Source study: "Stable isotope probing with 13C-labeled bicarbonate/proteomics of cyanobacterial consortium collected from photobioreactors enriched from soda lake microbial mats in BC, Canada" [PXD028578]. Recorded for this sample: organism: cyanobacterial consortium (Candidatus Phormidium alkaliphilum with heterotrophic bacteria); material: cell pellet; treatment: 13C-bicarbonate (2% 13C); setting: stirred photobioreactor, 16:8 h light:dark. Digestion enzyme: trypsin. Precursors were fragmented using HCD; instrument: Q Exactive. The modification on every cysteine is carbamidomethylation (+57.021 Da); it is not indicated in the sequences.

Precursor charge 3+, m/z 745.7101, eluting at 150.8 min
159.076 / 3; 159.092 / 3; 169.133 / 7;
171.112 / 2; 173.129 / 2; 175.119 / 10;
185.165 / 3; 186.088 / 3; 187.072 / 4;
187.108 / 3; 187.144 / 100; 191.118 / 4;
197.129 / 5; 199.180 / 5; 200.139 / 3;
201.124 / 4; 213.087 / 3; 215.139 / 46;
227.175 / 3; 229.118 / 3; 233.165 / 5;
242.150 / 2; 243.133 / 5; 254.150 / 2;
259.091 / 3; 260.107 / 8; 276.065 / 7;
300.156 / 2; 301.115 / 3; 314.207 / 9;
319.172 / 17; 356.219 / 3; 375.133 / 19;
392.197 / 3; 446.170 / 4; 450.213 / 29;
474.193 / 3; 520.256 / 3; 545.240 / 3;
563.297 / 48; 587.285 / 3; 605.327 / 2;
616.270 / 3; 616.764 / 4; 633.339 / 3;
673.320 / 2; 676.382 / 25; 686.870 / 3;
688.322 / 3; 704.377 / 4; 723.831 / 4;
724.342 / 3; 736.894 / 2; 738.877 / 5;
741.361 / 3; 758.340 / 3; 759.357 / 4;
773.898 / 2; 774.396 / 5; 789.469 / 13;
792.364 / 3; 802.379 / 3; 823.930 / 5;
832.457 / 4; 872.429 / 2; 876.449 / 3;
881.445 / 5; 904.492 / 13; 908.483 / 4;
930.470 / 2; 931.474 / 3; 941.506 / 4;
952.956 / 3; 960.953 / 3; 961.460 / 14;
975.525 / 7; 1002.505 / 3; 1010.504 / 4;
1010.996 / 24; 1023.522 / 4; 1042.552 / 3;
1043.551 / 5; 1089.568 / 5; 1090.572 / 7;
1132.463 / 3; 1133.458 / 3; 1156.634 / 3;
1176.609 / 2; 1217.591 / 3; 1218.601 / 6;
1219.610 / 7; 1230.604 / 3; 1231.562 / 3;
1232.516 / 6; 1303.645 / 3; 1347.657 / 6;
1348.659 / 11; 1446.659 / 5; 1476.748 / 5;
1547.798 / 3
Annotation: 175.119 [y1]; 319.172 [y3]; 450.213 [y4]; 563.297 [y5]; 676.382 [y6]; 789.469 [y7]; 904.492 [y8]; 975.525 [y9]; 1090.572 [y10]; 1219.610 [y11]; 1348.659 [y12]; 1476.748 [y13]; 738.877 [y13^2]; 1547.798 [y14]; 774.396 [y14^2]; 823.930 [y15^2]; 881.445 [y16^2]; 961.460 [y17^2]; 1010.996 [y18^2]; 215.139 [b2]; 314.207 [b3]; 688.322 [b6]; 759.357 [b7]; 1446.659 [b13]; 723.831 [b13^2]; 872.429 [y16-H2O^2]; 952.956 [y17-NH3^2]; 197.129 [b2-H2O]; 741.361 [b7-H2O]; 187.144 [a2]; 159.076 [internal-N(+0.98)A-CO]; 171.112 [internal-VA]; 187.072 [internal-N(+0.98)A]; 199.180 [internal-LI-CO]; 200.139 [internal-AK]; 201.124 [internal-DL-CO]; 227.175 [internal-LI]; 229.118 [internal-DL]; 260.107 [internal-VC]; 276.065 [internal-CD]; 300.156 [internal-ADL]; 375.133 [internal-VCD]; 446.170 [internal-CDVA]
Hits:
* TIVCDVAKEEN(+0.98)ADLIIMGSR (probable, 90%)
Elemental formula: C93H159N25O34S2 | Monoisotopic mass: 2234.0923 Da | Error: +7.2 ppm | Matched intensity: 72% | Bonds covered: 17 of 19 | Precursor neutral mass: 2234.108 Da